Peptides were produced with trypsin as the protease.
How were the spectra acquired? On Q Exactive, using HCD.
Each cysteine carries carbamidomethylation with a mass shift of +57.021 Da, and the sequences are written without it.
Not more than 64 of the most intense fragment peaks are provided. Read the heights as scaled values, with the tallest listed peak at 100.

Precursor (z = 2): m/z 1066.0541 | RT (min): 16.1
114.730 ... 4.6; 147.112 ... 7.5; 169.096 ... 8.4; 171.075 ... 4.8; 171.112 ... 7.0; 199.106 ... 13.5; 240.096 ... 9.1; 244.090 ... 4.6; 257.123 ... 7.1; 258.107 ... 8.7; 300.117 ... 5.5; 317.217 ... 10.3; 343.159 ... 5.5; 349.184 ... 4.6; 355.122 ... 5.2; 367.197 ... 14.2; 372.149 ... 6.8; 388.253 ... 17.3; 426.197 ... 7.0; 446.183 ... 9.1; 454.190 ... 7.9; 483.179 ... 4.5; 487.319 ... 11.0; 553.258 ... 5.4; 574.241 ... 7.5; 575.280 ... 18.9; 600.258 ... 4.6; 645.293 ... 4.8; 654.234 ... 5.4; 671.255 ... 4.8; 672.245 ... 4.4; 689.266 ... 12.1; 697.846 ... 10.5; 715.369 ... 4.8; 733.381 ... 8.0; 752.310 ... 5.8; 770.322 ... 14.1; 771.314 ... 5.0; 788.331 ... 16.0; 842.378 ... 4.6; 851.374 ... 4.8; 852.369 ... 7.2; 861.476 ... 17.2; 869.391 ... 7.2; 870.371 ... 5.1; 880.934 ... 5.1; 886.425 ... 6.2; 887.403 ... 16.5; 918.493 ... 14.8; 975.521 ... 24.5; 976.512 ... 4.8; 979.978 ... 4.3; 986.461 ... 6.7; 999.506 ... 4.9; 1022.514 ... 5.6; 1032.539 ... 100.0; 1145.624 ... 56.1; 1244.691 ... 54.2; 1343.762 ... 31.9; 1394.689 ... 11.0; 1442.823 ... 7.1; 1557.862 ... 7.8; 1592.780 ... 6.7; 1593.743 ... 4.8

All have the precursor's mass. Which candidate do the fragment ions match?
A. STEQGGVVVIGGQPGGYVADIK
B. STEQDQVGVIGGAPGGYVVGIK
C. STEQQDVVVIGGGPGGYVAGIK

C, i.e. STEQQDVVVIGGGPGGYVAGIK. In terms of matched b and y ions, the counts are 2 for A, 7 for B and 19 for C.

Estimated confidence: high, 99%
Marked peaks: 1032.539 is y12+, 1145.624 is y13+, 1244.691 is y14+, 1343.762 is y15+, 975.521 is y11+, 388.253 is y4+, 861.476 is y9+, 887.403 is b8+, 788.331 is b7+, 918.493 is y10+, 770.322 is b7-H2O+, 689.266 is b6+, 487.319 is y5+, 317.217 is y3+, 446.183 is b4+, 240.096 is int(EQ-H2O), 258.107 is int(EQ), 1557.862 is y17+, 147.112 is y1+, 574.241 is b5+, 869.391 is b8-H2O+, 257.123 is int(QQ), 1442.823 is y16+, 171.112 is int(IG), 372.149 is int(QQD), 986.461 is b9+, 300.117 is b3-H2O+, 343.159 is int(QDV), 870.371 is b8-NH3+, 771.314 is b7-NH3+, 171.075 is b2-H2O+, 671.255 is b6-H2O+, 244.090 is int(QD), 672.245 is b6-NH3+